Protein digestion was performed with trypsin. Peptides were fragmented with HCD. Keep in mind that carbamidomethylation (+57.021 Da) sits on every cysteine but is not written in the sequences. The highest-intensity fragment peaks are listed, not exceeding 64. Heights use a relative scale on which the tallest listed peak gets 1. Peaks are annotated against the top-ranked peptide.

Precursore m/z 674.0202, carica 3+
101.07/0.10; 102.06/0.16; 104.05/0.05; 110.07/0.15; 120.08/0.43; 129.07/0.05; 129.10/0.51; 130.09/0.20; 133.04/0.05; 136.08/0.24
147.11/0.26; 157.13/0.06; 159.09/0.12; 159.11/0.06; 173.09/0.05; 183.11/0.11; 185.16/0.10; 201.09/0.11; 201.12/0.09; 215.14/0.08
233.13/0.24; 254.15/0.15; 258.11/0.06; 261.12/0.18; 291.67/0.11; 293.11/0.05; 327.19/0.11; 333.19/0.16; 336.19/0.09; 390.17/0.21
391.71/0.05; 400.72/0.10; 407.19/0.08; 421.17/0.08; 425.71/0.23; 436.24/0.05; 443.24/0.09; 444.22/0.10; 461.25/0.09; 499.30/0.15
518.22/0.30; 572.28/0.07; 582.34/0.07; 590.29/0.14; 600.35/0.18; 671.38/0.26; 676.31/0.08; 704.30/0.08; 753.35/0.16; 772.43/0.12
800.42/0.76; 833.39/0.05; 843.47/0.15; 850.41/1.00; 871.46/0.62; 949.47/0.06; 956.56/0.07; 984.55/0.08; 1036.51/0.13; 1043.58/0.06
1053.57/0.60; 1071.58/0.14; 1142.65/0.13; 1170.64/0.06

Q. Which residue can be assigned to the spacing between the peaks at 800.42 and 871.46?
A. Spacing 71.04 -> alanine (A), residue mass 71.04.

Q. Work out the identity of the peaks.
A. 147.11 is y1 +K, 333.19 is y2 +W, 461.25 is y3 +Q, 590.29 is y4 +E, 753.35 is y5 +Y, 850.41 is y6 +P, 425.71 is y6²⁺, 949.47 is y7 +V, 1036.51 is y8 +S, 499.30 is b4, 600.35 is b5 +T, 671.38 is b6 +A, 336.19 is b6²⁺, 800.42 is b7 +E, 400.72 is b7²⁺, 871.46 is b8 +A, 436.24 is b8²⁺, 984.55 is b9 +L, 1071.58 is b10 +S, 1170.64 is b11 +V, 129.10 is y1-H2O, 130.09 is y1-NH3, 443.24 is y3-H2O, 444.22 is y3-NH3, 572.28 is y4-H2O, 833.39 is y6-NH3, 582.34 is b5-H2O, 291.67 is b5-H2O²⁺, 327.19 is b6-H2O²⁺, 391.71 is b7-H2O²⁺, 1053.57 is b10-H2O, 772.43 is a7, 843.47 is a8, 956.56 is a9, 1043.58 is a10, 1142.65 is a11, 173.09 is internal TA, 183.11 is internal LS-H2O, 201.09 is internal AE, 201.12 is internal LS, 215.14 is internal TI, 233.13 is internal PY-CO, 258.11 is internal EQ, 261.12 is internal PY, 293.11 is internal YE, 390.17 is internal PYE, 421.17 is internal YEQ, 518.22 is internal PYEQ, 704.30 is internal PYEQW, 101.07 is imm(Q), 102.06 is imm(E), 136.08 is imm(Y), 159.09 is imm(W)

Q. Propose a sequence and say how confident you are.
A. RTIQTAEALSVPYEQWK
Confidence in the match: 99%